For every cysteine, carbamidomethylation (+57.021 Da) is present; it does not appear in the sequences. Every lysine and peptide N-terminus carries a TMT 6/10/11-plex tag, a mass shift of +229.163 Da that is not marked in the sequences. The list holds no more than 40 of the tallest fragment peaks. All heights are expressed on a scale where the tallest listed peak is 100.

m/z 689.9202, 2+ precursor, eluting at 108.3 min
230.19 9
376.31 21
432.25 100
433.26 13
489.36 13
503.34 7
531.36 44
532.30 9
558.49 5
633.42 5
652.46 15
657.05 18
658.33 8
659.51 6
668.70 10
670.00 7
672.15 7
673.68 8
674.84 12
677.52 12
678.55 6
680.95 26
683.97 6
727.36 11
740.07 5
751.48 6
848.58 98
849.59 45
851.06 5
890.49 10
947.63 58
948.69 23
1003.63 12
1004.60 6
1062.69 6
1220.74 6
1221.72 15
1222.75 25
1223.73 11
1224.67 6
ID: SDVPVYLK - 99%
Modifications: only the fixed ones
Molecular formula: C59[13C]8H109N11[15N]2O17
Intensity explained: 73%
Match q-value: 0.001
Protein: Centrosomal protein of 170 kDa (CEP170, Q5SW79)
Species: Homo sapiens
Ions assigned:
y1: 376.31
b2: 432.25
b2 13C: 433.26
y2: 489.36
a3: 503.34
b3: 531.36
b3 13C: 532.30
y3: 652.46
precursor-H2O 2+: 680.95
b5: 727.36
y4: 751.48
y5: 848.58
y5 13C: 849.59
b6: 890.49
y6: 947.63
y6 13C: 948.69
b7: 1003.63
b7 13C: 1004.60
y7: 1062.69

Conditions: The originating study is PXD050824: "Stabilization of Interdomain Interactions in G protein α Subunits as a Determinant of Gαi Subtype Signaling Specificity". The sample is from Homo sapiens. Digestion: trypsin. Instrument: Orbitrap Fusion; fragmentation: CID. Fragments were measured at unit resolution, so match them within 0.5 m/z.